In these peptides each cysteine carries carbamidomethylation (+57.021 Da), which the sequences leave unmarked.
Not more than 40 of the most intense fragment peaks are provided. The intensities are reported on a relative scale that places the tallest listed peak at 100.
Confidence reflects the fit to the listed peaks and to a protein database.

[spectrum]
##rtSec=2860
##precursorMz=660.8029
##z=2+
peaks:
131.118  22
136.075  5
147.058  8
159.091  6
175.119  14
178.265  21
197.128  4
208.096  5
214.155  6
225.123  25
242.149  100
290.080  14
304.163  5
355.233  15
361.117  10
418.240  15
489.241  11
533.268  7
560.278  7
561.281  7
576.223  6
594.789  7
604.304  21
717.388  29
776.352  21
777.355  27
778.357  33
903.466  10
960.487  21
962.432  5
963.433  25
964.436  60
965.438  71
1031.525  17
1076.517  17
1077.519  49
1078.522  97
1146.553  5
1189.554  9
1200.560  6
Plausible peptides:
  MQVWDTAGQER (highly likely)
Mods: none | Elemental formula: C55H85N17O19S | Calculated mass: 1319.5928 Da | Precursor mass error: -1.2 ppm | Bond coverage: 7 of 10 | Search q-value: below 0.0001 | Source protein: Ras-related protein Rab-19 (RAB19, A0A2I3LTI9) | Neutral mass: 1319.591 Da
Interpreted peaks: 159.091 imm W; 175.119 y1; 304.163 y2; 489.241 y4; 560.278 y5; 776.352 y7; 962.432 y8; 1189.554 y10

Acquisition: Sample conditions: organism: Papio (baboon). Proteolysis was carried out with trypsin. These are HCD spectra acquired on Orbitrap Fusion Lumos.